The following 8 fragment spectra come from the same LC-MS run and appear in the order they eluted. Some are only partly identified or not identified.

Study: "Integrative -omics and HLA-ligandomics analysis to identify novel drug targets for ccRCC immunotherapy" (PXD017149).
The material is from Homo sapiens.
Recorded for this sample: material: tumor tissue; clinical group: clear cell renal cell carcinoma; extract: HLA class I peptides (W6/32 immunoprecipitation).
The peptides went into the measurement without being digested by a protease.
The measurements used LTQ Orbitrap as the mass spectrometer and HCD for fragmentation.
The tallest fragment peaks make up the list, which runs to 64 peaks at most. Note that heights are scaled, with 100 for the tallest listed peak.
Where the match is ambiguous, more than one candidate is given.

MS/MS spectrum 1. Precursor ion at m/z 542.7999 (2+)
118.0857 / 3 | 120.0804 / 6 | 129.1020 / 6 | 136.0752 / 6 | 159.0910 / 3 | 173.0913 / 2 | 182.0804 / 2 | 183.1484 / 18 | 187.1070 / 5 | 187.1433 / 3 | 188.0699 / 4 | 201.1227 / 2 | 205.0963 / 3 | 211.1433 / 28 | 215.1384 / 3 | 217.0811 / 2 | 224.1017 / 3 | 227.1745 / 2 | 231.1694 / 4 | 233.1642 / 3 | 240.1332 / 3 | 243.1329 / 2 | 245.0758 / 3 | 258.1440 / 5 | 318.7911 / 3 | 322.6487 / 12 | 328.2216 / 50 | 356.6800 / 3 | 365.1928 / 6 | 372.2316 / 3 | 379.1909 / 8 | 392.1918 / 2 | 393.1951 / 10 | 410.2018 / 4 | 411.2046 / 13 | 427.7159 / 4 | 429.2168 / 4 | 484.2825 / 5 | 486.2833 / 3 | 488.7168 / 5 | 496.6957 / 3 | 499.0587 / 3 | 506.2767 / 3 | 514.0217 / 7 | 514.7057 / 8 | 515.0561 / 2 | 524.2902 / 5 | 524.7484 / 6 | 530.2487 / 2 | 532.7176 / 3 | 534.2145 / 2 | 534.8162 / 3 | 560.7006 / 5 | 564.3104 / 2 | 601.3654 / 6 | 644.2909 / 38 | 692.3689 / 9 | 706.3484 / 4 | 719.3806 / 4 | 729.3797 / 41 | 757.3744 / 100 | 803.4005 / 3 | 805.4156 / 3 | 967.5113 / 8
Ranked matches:
1. RQMNNIPLV | highly likely, 90%
PTMs: none | Chemical formula: C46H81N15O13S | Theoretical neutral mass: 1083.5859 Da | Order taken from the database: R1-N4
Fragment matches:
- b6, 757.3744
- y3, 328.2216
- a6, 729.3797
- b5, 644.2909
- int(IP), 211.1433
- int(IP-CO), 183.1484
- b5^2+, 322.6487
- b6^2+, 379.1909
- b8, 967.5113
- y2, 231.1694
- b7^2+, 427.7159
- y1, 118.0857
- b4, 530.2487

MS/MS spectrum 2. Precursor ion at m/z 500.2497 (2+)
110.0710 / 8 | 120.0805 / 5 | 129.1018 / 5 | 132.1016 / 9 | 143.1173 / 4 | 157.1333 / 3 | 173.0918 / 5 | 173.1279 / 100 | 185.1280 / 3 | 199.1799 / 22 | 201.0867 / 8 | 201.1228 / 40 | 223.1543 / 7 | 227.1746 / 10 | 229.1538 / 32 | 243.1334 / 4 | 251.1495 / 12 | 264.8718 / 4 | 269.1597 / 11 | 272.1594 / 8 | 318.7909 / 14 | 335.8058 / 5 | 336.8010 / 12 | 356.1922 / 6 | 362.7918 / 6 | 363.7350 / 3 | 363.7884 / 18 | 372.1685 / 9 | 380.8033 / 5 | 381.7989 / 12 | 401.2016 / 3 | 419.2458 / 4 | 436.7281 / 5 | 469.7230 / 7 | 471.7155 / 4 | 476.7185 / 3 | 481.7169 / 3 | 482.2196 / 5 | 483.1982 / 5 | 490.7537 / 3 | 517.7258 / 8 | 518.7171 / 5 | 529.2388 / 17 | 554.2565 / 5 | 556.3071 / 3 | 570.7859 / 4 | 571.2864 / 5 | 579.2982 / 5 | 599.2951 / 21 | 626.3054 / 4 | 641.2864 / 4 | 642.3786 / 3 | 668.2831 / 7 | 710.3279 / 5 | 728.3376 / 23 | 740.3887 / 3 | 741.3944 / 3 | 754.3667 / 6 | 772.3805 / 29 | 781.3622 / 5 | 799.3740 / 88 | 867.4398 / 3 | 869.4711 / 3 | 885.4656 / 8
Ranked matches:
1. SLAEVQCHL | almost certain, 99%
PTMs: none | Chemical formula: C42H70N12O14S | Theoretical neutral mass: 998.4855 Da | Order taken from the database: S1-L2, V5-Q6
Fragment matches:
- a2, 173.1279
- y7, 799.3740
- b2, 201.1228
- y6, 728.3376
- y5, 599.2951
- y2-H2O, 251.1495
- y2, 269.1597
- y1, 132.1016
- y3, 372.1685
- Imm-H, 110.0710
- b3, 272.1594
- int(AE), 201.0867
- y4-NH3, 483.1982
- int(AE-CO), 173.0918
- y6-H2O, 710.3279
- y7-H2O, 781.3622
- y4-H2O, 482.2196
- int(LA-CO), 157.1333
- int(LA), 185.1280
- b4, 401.2016

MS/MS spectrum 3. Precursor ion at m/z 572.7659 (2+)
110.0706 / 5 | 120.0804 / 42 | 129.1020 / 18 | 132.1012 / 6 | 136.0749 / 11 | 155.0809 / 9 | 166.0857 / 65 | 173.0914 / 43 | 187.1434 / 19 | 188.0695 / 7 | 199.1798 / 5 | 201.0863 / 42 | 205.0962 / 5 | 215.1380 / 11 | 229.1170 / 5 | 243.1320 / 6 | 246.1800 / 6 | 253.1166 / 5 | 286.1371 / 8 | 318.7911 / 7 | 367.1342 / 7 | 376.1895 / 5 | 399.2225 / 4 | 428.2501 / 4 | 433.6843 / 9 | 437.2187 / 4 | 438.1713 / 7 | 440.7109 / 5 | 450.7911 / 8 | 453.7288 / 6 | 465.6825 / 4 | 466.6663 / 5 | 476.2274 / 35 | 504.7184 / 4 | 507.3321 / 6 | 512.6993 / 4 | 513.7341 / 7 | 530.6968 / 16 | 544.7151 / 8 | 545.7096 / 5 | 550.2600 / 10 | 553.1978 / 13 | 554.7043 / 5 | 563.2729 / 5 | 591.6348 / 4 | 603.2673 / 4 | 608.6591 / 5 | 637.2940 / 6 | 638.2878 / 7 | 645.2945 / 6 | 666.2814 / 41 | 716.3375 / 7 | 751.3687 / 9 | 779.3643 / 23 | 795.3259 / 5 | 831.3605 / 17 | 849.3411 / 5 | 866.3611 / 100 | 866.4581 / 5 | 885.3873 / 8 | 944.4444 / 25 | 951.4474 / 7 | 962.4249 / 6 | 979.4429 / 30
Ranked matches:
1. AEIDAHNDIF | almost certain, 99%
PTMs: none | Chemical formula: C50H73N13O18 | Theoretical neutral mass: 1143.5197 Da | Order taken from the database: A1-E2, N7-D8
Fragment matches:
- b8, 866.3611
- y1, 166.0857
- a2, 173.0914
- b2, 201.0863
- Imm-F, 120.0804
- b9, 979.4429
- y8, 944.4444
- y7, 831.3605
- int(EI-CO), 215.1380
- b8^2+, 433.6843
- y6, 716.3375
- int(DAHN), 438.1713
- a9, 951.4474
- int(HND), 367.1342
- b6, 637.2940
- int(EI), 243.1320
- y5, 645.2945
- b9-NH3, 962.4249
- b8-NH3, 849.3411
- y3-H2O, 376.1895
- Imm-H, 110.0706
- int(ID), 229.1170

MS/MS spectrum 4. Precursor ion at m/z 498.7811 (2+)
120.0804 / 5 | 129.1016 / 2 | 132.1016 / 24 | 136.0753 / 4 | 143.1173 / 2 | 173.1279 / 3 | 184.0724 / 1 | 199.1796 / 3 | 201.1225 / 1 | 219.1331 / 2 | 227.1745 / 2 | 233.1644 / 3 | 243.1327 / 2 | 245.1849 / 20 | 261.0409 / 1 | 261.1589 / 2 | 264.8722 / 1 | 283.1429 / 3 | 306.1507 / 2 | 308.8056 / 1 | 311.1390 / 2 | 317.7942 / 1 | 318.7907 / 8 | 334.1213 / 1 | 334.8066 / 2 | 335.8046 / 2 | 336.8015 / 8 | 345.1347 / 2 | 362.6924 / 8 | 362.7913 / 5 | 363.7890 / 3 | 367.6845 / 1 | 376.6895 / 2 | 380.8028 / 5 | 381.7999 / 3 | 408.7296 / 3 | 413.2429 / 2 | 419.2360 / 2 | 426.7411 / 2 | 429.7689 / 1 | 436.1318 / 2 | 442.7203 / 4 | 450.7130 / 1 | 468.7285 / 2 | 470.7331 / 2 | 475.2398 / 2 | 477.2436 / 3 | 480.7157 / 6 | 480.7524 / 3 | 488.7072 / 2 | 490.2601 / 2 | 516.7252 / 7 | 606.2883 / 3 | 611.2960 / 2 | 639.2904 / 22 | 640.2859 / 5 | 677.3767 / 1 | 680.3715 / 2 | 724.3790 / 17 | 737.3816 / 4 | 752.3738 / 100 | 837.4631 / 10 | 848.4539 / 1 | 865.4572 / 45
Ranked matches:
1. MRTSYLLL | more likely than not, 70%
2. something else | less likely, 30%
Fragment matches:
- b6, 752.3738
- b7, 865.4572
- y1, 132.1016
- b5, 639.2904
- y2, 245.1849
- a6, 724.3790
- a7, 837.4631
- Imm-Y, 136.0753
- b6^2+, 376.6895
- a5, 611.2960
- y2-H2O, 227.1745
- b6-H2O^2+, 367.6845

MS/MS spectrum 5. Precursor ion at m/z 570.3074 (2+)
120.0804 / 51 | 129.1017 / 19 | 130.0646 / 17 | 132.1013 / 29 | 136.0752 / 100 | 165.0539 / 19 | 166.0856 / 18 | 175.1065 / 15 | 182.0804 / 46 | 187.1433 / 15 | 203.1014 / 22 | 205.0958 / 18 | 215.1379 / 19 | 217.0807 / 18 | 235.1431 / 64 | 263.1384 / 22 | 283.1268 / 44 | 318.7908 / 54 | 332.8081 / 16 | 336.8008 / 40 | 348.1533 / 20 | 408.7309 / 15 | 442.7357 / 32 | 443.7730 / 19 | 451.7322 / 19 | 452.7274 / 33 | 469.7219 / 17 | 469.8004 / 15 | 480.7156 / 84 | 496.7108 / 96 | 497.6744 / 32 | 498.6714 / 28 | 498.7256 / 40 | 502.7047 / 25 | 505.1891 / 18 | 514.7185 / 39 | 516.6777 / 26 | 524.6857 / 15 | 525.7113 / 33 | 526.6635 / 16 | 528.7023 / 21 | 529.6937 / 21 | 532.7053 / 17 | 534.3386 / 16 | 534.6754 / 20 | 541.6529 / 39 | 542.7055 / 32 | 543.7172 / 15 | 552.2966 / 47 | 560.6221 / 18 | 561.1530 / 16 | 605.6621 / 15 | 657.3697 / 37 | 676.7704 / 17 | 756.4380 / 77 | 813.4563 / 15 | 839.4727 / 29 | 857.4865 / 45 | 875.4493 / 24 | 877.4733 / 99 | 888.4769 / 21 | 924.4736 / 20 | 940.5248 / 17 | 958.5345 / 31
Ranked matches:
1. [Gln->pyro-Glu]-QRIYLVTTY | highly likely, 85%
2. LRIEPFTTY | less likely, 5%
The fragments do not clearly separate these candidates.
PTMs: cyclisation to pyroglutamate on the N-terminus | Chemical formula: C54H82N12O15 | Theoretical neutral mass: 1138.6023 Da | Order taken from the database: Q1-L5
Fragment matches for the leading candidate:
- Imm-Y, 136.0752
- b6, 756.4380
- y1, 182.0804
- b7, 857.4865
- y2, 283.1268
- b5, 657.3697
- b8, 958.5345
- b7-H2O, 839.4727
- b8-H2O, 940.5248

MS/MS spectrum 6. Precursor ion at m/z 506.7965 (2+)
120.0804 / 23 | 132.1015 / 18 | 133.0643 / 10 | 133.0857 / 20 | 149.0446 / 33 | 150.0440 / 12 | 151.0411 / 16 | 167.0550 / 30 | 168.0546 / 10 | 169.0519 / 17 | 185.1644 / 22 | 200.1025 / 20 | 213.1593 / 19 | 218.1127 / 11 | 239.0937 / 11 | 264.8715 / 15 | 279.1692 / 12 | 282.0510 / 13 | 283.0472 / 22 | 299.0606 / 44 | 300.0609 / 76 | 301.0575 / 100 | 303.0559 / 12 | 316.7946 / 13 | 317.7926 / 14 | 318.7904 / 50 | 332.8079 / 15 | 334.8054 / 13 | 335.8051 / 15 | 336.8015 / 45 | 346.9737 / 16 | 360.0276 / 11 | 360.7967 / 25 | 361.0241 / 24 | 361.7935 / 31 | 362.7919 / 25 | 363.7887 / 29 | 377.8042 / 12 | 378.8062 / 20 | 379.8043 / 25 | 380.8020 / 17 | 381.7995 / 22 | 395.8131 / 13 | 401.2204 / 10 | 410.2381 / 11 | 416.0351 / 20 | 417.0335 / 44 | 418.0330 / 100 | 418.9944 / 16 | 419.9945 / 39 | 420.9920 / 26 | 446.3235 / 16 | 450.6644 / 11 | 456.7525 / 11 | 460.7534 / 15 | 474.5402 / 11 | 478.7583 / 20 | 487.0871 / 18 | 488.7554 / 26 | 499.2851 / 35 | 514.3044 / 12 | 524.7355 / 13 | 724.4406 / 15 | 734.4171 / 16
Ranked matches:
1. VLMGLPLAQA | highly likely, 90%
PTMs: none | Chemical formula: C46H81N11O12S | Theoretical neutral mass: 1011.5787 Da | Order taken from the database: V1-L2, M3-G4, P6-L7, Q9-A10
Fragment matches:
- y5, 499.2851
- a2, 185.1644
- y2-H2O, 200.1025
- b2, 213.1593
- b7, 724.4406
- b5, 514.3044
- y2, 218.1127
- b4, 401.2204

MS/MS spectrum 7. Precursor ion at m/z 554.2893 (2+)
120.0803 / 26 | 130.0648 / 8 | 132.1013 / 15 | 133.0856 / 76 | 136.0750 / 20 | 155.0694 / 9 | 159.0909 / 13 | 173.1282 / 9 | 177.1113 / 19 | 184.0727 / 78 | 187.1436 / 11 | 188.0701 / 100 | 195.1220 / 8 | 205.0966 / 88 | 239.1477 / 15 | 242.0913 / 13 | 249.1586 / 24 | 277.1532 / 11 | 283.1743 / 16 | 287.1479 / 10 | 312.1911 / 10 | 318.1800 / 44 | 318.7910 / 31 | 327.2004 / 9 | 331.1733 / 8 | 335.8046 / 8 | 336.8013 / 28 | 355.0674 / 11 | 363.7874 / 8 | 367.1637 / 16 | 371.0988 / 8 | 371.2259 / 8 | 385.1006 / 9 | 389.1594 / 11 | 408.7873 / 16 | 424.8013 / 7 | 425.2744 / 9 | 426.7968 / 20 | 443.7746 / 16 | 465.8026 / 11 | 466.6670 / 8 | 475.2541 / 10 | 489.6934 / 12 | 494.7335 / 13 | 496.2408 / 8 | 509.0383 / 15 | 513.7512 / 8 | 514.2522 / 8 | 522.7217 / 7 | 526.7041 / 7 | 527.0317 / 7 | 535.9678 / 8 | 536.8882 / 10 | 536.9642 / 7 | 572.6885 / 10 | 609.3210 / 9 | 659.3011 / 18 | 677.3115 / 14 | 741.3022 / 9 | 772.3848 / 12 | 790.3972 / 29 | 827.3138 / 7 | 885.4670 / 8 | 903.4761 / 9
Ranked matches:
1. YIAAEEIIW | about even, 45%
2. YISDPTILW | less likely, 35%
3. something else | less likely, 20%
The fragments do not clearly separate these candidates.
Fragment matches for the leading candidate:
- y1, 205.0966
- y2, 318.1800
- b7, 790.3972
- a2, 249.1586
- Imm-Y, 136.0750
- b6-H2O, 659.3011
- b6, 677.3115
- Imm-W, 159.0909
- b7-H2O, 772.3848
- b2, 277.1532
- b8, 903.4761
- b8-H2O, 885.4670

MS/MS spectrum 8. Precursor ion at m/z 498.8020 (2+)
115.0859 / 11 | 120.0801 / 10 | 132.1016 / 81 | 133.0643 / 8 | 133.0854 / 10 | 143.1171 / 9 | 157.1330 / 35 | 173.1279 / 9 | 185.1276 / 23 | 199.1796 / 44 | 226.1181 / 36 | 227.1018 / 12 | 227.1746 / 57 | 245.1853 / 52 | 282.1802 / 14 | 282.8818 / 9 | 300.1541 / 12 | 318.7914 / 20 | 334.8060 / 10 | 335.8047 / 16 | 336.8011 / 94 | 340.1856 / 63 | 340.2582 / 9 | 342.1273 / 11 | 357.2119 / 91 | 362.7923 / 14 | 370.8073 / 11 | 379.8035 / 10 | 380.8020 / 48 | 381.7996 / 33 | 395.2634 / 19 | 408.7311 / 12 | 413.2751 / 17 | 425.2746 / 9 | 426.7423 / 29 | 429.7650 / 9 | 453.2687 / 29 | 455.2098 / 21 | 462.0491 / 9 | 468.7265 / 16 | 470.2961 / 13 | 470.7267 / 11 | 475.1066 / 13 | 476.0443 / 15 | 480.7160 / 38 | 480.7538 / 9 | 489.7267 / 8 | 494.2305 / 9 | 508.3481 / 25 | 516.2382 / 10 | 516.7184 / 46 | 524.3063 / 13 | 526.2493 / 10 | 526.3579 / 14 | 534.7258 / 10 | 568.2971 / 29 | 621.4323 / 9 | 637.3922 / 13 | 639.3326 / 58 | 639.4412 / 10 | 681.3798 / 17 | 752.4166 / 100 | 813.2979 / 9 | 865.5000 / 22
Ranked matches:
1. IEDPLAILI | highly likely, 95%
PTMs: none | Chemical formula: C47H81N9O14 | Theoretical neutral mass: 995.5903 Da | Order taken from the database: I1-D3
Fragment matches:
- b7, 752.4166
- y1, 132.1016
- b6, 639.3326
- y2-H2O, 227.1746
- y2, 245.1853
- b5, 568.2971
- int(PLAIL), 508.3481
- b8, 865.5000
- b4, 455.2098
- int(PLAI), 395.2634
- int(PLA), 282.1802
- int(EDP), 342.1273
- y6, 639.4412
- y3-H2O, 340.2582